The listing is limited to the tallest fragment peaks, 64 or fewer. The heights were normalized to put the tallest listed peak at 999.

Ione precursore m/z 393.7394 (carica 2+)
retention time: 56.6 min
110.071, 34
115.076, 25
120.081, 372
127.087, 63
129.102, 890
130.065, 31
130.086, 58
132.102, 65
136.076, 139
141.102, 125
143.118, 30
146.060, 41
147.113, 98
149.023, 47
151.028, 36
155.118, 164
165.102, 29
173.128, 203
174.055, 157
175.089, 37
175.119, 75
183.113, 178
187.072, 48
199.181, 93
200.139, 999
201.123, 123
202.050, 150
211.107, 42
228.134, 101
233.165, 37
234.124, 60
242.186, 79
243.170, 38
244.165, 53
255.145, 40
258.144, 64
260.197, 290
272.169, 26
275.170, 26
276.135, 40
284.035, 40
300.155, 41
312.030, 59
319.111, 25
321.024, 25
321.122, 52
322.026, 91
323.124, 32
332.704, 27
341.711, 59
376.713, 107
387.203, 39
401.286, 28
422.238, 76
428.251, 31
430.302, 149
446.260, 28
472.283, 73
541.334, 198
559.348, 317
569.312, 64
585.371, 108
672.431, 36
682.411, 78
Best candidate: NIEGLKL, probability 55%; LNEAVIK, probability 45%
Ion assignments, assuming the first:
110.071, 34 none
115.076, 25 none
120.081, 372 none
127.087, 63 none
129.102, 890 none
130.065, 31 none
130.086, 58 none
132.102, 65 y1
136.076, 139 none
141.102, 125 none
143.118, 30 none
146.060, 41 none
147.113, 98 none
149.023, 47 none
151.028, 36 none
155.118, 164 none
165.102, 29 none
173.128, 203 none
174.055, 157 none
175.089, 37 none
175.119, 75 none
183.113, 178 none
187.072, 48 none
199.181, 93 none
200.139, 999 a2
201.123, 123 none
202.050, 150 none
211.107, 42 b2-NH3
228.134, 101 b2
233.165, 37 none
234.124, 60 none
242.186, 79 y2-H2O
243.170, 38 y2-NH3
244.165, 53 none
255.145, 40 none
258.144, 64 none
260.197, 290 y2
272.169, 26 none
275.170, 26 none
276.135, 40 none
284.035, 40 none
300.155, 41 IEG internal
312.030, 59 none
319.111, 25 none
321.024, 25 none
321.122, 52 none
322.026, 91 none
323.124, 32 none
332.704, 27 none
341.711, 59 none
376.713, 107 none
387.203, 39 none
401.286, 28 none
422.238, 76 none
428.251, 31 EGLK internal
430.302, 149 y4
446.260, 28 none
472.283, 73 none
541.334, 198 y5-H2O
559.348, 317 y5
569.312, 64 none
585.371, 108 none
672.431, 36 y6
682.411, 78 none

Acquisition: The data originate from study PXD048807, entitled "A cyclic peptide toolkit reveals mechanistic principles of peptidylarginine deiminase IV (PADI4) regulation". Sample: Mus musculus. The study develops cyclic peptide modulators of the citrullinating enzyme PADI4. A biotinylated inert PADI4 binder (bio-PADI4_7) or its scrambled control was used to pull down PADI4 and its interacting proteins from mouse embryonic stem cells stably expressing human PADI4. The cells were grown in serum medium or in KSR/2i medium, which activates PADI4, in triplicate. Conditions of this sample: strain: E14 mouse embryonic stem cells; material: cell lysate; genotype: stable expression of human PADI4; extract: cyclic peptide pull-down. Protease for the digest: trypsin. The instrument in this experiment was Q Exactive; ions were fragmented by HCD.